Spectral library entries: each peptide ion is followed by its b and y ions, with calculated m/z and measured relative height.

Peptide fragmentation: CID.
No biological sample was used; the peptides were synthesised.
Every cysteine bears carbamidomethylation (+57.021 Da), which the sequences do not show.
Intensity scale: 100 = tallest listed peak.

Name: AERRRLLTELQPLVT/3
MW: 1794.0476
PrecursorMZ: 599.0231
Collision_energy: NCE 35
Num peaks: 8
219.134 2 y2
429.271 4 y4
498.807 2 b8^2+
619.870 2 b10^2+
683.899 87 b11^2+
788.968 100 b13^2+
838.502 22 b14^2+
1013.588 7 y9

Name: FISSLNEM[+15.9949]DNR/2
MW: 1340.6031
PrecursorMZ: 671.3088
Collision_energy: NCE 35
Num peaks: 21
261.160 20 b2
289.162 13 y2
348.192 10 b3
404.189 7 y3
435.224 6 b4
454.201 6 y7^2+
497.717 2 y8^2+
541.233 39 y9^2+
548.308 11 b5
551.224 18 y4
597.775 6 y10^2+
662.351 59 b6
680.267 14 y5
791.393 4 b7
794.310 73 y6
907.394 16 y7
938.429 2 b8
994.426 29 y8
1053.456 10 b9
1081.458 100 y9
1167.499 2 b10

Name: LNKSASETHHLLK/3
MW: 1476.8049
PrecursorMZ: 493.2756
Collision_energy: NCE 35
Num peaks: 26
228.134 9 b2
257.653 1 b5^2+
260.197 4 y2
324.203 5 y5^2+
356.229 4 b3
365.690 5 b7^2+
373.281 6 y3
374.727 29 y6^2+
439.248 2 y7^2+
443.261 11 b4
482.764 5 y8^2+
484.743 23 b9^2+
510.340 10 y4
518.283 5 y9^2+
553.273 15 b10^2+
561.799 79 y10^2+
601.330 6 b6
609.815 20 b11^2+
625.846 100 y11^2+
647.399 6 y5
666.357 84 b12^2+
682.868 32 y12^2+
730.373 9 b7
748.446 4 y6
831.421 1 b8
1122.590 1 y10

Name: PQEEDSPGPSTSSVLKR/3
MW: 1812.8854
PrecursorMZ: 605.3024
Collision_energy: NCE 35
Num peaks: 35
175.119 3 y1
208.653 1 y3^2+
226.119 21 b2
258.187 7 y4^2+
301.703 2 y5^2+
303.214 5 y2
345.219 8 y6^2+
355.161 13 b3
395.743 7 y7^2+
416.298 10 y3
439.259 3 y8^2+
484.204 15 b4
487.785 35 y9^2+
515.366 14 y4
516.296 34 y10^2+
564.822 89 y11^2+
599.231 17 b5
608.338 11 y12^2+
665.852 22 y13^2+
686.263 17 b6
689.430 29 y6
730.373 38 y14^2+
783.316 4 b7
790.478 21 y7
794.894 100 y15^2+
820.394 3 b16^2+
840.337 16 b8
858.924 15 y16^2+
877.510 14 y8
937.390 1 b9
974.563 9 y9
1024.422 2 b10
1031.584 10 y10
1128.637 4 y11
1215.669 1 y12

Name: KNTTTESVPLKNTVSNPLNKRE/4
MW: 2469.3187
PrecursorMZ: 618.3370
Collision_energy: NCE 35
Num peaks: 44
243.145 1 b2
304.162 1 y2
378.722 14 y6^2+
381.685 1 b7^2+
432.257 2 y3
435.743 3 y7^2+
467.260 3 y12^3+
472.256 1 b13^3+
479.259 5 y8^2+
528.793 3 y9^2+
536.288 1 b10^2+
537.306 87 y14^3+
546.288 14 b5
570.328 4 y15^3+
579.317 4 y10^2+
599.339 20 y16^3+
636.339 20 y11^2+
642.349 2 b18^3+
657.357 2 b12^2+
659.383 4 y5
675.331 5 b6
676.036 10 y18^3+
700.386 16 y12^2+
707.880 5 b13^2+
709.718 11 y19^3+
723.062 2 b20^3+
743.401 20 y20^3+
756.436 15 y6
757.415 14 b14^2+
762.363 10 b7
781.415 82 y21^3+
800.931 2 b15^2+
805.455 100 y14^2+
854.989 6 y15^2+
857.952 10 b16^2+
861.431 18 b8
870.479 1 y7
898.505 8 y16^2+
957.511 4 y8
958.484 3 b9
963.021 5 b18^2+
1013.550 9 y18^2+
1064.074 7 y19^2+
1071.568 2 b10

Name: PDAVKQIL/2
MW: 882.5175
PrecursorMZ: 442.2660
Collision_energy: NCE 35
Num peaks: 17
132.102 10 y1
213.087 35 b2
245.186 16 y2
256.147 2 b5^2+
284.124 31 b3
320.177 6 b6^2+
373.245 8 y3
376.719 100 b7^2+
383.193 52 b4
393.740 1 y7^2+
501.340 34 y4
511.287 15 b5
600.408 22 y5
639.346 26 b6
671.445 58 y6
752.430 55 b7
786.472 27 y7

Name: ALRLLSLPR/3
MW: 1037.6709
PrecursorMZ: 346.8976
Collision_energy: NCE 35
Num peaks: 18
136.589 3 y2^2+
185.128 8 b2
193.132 3 y3^2+
227.660 9 b4^2+
236.648 16 y4^2+
272.172 83 y2
284.202 78 b5^2+
293.190 3 y5^2+
327.719 22 b6^2+
341.230 91 b3
384.261 22 b7^2+
385.256 22 y3
427.782 58 y7^2+
454.314 11 b4
472.288 100 y4
484.324 9 y8^2+
567.398 17 b5
654.430 14 b6

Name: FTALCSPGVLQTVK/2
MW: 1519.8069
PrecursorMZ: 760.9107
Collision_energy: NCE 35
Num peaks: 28
246.181 2 y2
320.160 16 b3
347.229 9 y3
372.734 9 y7^2+
421.261 5 y8^2+
433.245 12 b4
464.777 3 y9^2+
475.287 14 y4
544.792 12 y10^2+
588.372 41 y5
593.275 21 b5
601.334 16 y11^2+
636.853 41 y12^2+
680.307 21 b6
687.440 21 y6
744.461 52 y7
834.381 9 b8
841.514 100 y8
928.546 100 y9
933.450 21 b9
1046.534 10 b10
1088.577 91 y10
1174.593 16 b11
1201.661 16 y11
1272.698 9 y12
1275.640 5 b12
1373.746 3 y13
1374.709 14 b13

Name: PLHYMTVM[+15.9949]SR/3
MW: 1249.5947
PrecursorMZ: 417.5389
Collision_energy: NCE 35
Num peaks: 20
175.119 6 y1
254.631 12 y4^2+
256.137 9 b4^2+
262.151 16 y2
305.155 9 y5^2+
321.657 31 b5^2+
348.203 22 b3
370.675 6 y6^2+
372.181 34 b6^2+
409.186 100 y3
452.207 9 y7^2+
495.233 6 b8^2+
508.255 41 y4
511.266 38 b4
520.736 16 y8^2+
577.278 12 y9^2+
609.302 84 y5
642.307 16 b5
740.343 3 y6
743.354 16 b6

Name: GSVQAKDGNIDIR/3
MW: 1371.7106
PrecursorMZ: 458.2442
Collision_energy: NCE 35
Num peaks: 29
145.061 2 b2
175.119 2 y1
244.129 7 b3
258.661 6 y4^2+
286.164 3 b6^2+
288.203 37 y2
315.682 3 y5^2+
343.677 2 b7^2+
344.193 2 y6^2+
372.188 15 b4
401.706 2 y7^2+
403.230 49 y3
429.209 11 b9^2+
443.225 9 b5
465.754 8 y8^2+
485.751 8 b10^2+
501.272 42 y9^2+
516.314 15 y4
543.265 19 b11^2+
565.302 100 y10^2+
571.320 3 b6
599.807 2 b12^2+
614.836 24 y11^2+
630.357 4 y5
686.347 3 b7
687.378 2 y6
743.368 2 b8
802.405 2 y7
857.411 5 b9

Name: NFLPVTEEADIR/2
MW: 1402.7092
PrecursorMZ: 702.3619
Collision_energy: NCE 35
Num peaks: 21
262.119 8 b2
288.203 6 y2
375.203 37 b3
403.230 2 y3
472.255 2 b4
474.267 2 y4
515.264 10 y9^2+
571.324 14 b5
603.310 5 y5
645.340 5 y11^2+
672.372 3 b6
732.352 4 y6
801.414 3 b7
833.400 8 y7
930.457 1 b8
932.468 4 y8
1001.494 1 b9
1029.521 100 y9
1116.521 4 b10
1142.605 11 y10
1229.605 3 b11

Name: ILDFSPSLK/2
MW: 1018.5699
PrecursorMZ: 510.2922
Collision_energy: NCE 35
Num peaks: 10
227.175 25 b2
342.202 9 b3
444.282 4 y4
453.750 2 y8^2+
489.271 4 b4
531.314 8 y5
576.303 2 b5
678.382 13 y6
793.409 100 y7
906.493 6 y8